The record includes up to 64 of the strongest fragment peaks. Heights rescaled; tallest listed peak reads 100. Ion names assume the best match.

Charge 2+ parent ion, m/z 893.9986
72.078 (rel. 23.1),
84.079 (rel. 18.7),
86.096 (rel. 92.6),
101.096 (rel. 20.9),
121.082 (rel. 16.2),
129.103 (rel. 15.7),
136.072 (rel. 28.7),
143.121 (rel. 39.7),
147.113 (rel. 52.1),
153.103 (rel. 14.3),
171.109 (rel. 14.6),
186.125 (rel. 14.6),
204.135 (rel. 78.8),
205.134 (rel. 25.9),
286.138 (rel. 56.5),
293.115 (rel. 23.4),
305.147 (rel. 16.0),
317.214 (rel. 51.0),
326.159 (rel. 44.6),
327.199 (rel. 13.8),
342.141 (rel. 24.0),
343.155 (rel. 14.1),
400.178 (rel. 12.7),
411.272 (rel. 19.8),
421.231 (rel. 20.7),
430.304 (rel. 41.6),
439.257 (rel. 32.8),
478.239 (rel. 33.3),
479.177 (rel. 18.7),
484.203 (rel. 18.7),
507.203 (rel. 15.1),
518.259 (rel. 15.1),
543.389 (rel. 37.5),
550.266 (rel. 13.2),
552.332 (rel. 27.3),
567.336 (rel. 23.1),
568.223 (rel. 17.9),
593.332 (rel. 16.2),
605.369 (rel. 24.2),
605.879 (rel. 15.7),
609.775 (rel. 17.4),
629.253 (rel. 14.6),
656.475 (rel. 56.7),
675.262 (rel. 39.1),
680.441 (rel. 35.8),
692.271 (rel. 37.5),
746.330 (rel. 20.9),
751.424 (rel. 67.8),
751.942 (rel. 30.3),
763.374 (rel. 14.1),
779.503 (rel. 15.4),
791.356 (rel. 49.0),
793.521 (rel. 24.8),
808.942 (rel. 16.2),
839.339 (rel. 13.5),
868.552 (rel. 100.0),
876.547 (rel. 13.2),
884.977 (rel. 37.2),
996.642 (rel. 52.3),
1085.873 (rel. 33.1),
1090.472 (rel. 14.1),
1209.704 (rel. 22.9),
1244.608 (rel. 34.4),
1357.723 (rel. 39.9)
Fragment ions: 147.113 -> y1 +K, 204.135 -> y2 +G, 317.214 -> y3 +L, 430.304 -> y4 +L, 543.389 -> y5 +L, 656.475 -> y6 +I, 868.552 -> y8 +PD, 996.642 -> y9 +K, 605.369 -> y11 2+ +NV, 751.424 -> y13 2+ +YE, 808.942 -> y14 2+ +D, 171.109 -> b2 +AV, 286.138 -> b3 +D, 692.271 -> b6 +YEN, 791.356 -> b7 +V, 1244.608 -> b11, 1357.723 -> b12 +L, 129.103 -> y1-H2O, 186.125 -> y2-H2O, 153.103 -> b2-H2O, 675.262 -> b6-NH3, 143.121 -> a2, 884.977 -> precursor-H2O 2+, 293.115 -> int(YE), 343.155 -> int(ENV), 439.257 -> int(PDIL), 507.203 -> int(VDYE), 552.332 -> int(PDILL), 72.078 -> Imm-V, 84.079 -> Imm-K-NH3, 86.096 -> Imm-L/I, 605.879 -> y11 2+ iso1
Putative peptide: AVDYENVKPDILLLGK (very strong, 99%)
Molecular formula: C82H135N19O25; Calculated monoisotopic mass: 1785.9877 Da; Matched intensity: 65%; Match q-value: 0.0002; Protein's organism: Apis mellifera

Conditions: The biological source of the sample is Apis mellifera. The sample: material: sperm; time: adult male, 2-3 weeks after emergence; method: MudPIT, strong cation exchange then C18, Agilent QTOF. enzyme=trypsin.